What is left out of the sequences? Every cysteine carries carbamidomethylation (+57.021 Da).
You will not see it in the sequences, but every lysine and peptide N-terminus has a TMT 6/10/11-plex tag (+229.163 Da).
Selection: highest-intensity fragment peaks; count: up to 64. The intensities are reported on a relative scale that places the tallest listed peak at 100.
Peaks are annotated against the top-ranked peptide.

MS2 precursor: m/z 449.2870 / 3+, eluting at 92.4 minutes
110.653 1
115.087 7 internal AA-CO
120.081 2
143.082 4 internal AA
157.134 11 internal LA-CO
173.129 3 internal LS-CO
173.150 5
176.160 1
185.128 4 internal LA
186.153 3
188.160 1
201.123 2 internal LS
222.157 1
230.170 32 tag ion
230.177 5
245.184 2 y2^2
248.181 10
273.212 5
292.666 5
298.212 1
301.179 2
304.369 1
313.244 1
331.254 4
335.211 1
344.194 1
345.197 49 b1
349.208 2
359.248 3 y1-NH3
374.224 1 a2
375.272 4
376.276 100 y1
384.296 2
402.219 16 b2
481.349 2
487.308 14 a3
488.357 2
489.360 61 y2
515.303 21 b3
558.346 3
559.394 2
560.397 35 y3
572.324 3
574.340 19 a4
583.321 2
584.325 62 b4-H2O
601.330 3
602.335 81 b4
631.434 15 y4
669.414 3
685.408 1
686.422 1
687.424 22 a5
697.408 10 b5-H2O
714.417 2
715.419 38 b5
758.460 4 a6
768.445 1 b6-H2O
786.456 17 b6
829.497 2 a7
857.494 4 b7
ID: N[+0.9840]GLSLAALK
Conf.: 99%
Modified residues: deamidation on N1 | Mass error: +0.7 ppm | Matched intensity: 89% | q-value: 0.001 | Species: Homo sapiens

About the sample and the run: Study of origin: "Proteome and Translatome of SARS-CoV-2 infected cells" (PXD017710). Origin (species): Homo sapiens. Experimental condition: run type: fraction series; material: cells; fraction: 6. The protein sample was treated with trypsin for digestion. Note that the data were acquired on Q Exactive HF with HCD fragmentation.